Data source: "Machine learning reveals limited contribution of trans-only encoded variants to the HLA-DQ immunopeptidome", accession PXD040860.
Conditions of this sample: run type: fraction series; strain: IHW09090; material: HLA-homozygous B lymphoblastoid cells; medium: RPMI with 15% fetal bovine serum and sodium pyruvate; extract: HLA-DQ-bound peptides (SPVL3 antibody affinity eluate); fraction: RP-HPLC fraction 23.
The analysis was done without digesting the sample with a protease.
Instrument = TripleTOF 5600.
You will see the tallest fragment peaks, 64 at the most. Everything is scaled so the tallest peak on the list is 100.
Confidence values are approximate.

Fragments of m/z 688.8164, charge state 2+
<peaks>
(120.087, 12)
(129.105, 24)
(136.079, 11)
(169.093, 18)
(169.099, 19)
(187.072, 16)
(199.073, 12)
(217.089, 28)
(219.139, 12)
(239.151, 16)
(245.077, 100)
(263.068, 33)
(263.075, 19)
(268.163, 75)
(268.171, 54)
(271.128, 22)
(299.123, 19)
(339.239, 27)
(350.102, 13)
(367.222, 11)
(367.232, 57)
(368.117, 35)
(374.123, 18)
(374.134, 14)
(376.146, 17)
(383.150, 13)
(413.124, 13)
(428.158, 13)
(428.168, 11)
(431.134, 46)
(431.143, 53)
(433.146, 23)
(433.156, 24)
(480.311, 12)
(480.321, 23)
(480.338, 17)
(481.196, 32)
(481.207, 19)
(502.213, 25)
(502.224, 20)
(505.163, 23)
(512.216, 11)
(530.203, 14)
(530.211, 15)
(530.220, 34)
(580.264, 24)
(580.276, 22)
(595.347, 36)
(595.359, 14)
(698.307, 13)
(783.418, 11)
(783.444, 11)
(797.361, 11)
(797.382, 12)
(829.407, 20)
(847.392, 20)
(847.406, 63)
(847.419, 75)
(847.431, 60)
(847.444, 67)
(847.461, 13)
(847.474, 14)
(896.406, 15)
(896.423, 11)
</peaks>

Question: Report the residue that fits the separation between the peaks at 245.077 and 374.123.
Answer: The two peaks differ by 129.046; this matches glutamate (E), residue mass 129.043.

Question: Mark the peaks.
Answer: 368.117 -> y3; 481.196 -> y4; 580.264 -> y5; 847.419 -> y8; 245.077 -> b2; 374.123 -> b3; 431.143 -> b4; 530.211 -> b5; 698.307 -> b7; 797.361 -> b8; 896.423 -> b9; 350.102 -> y3-H2O; 829.407 -> y8-H2O; 413.124 -> b4-H2O; 502.213 -> a5; 367.232 -> internal VPAV; 480.321 -> internal PAVVI; 595.347 -> internal PAVVID

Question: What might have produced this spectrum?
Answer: DEEGVPAVVIDM(+15.99)S
Chance of being right: 99%

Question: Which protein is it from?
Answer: Plastin-2 (LCP1, P13796), residues 311 to 323.

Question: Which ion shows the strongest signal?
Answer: m/z 245.077, ion b2, the first 2 residues (DE), charge 1+.

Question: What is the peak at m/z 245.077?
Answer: m/z 245.077 is labelled b2, which refers to the first 2 residues (DE), charge 1+.